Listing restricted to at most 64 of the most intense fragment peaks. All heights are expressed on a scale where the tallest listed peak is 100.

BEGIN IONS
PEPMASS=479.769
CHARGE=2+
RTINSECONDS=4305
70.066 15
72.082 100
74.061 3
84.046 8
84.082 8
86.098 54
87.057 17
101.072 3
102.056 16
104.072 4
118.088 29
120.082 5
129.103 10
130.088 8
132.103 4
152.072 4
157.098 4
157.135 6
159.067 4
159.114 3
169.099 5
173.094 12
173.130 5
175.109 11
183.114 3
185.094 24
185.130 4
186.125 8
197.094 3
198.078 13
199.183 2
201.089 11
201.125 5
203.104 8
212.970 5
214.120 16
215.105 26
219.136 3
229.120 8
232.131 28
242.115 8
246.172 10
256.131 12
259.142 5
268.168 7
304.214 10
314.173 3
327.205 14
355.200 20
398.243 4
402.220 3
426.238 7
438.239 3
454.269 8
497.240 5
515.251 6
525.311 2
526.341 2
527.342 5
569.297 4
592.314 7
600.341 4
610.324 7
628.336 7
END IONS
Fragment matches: 72.082 (immonium V) | 86.098 (immonium L/I) | 118.088 (y1) | 232.131 (y2) | 215.105 (y2-17) | 185.094 (b2-18) | 355.200 (int(PSGI)) | 87.057 (immonium N) | 214.120 (y2-18) | 70.066 (immonium P) | 327.205 (int(IVN)) | 173.094 (int(TA)) | 256.131 (b3-18) | 175.109 (a2) | 242.115 (int(PSG)) | 203.104 (b2) | 454.269 (int(PSGIV)) | 610.324 (b7-18) | 628.336 (b7) | 515.251 (b6) | 497.240 (b6-18) | 169.099 (int(AP)) | 600.341 (a7) | 74.061 (a1) | 314.173 (y3-17)
Assignment: TTAPSGIVNV 0.99
Modified residues: none | Chemical formula: C41H71N11O15 | Bond coverage: 5 of 9 | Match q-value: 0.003 | Protein: Protein TASOR 2 (TASOR2, Q5VWN6) | Residues: 1594-1603

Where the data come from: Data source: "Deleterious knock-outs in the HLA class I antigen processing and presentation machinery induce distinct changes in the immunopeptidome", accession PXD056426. The sample analysed here came from Homo sapiens. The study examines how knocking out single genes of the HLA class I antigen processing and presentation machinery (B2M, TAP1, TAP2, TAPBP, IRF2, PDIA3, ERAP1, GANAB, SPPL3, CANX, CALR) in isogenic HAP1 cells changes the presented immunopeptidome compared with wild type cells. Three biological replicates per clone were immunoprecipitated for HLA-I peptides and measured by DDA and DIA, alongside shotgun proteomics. Experimental condition: strain: HAP1; material: cultured cells; extract: HLA class I immunopeptides (W6/32 immunoprecipitation). A protease was not used on the sample before the peptides were measured. For these measurements the instrument was Q Exactive HF and fragmentation was done by HCD.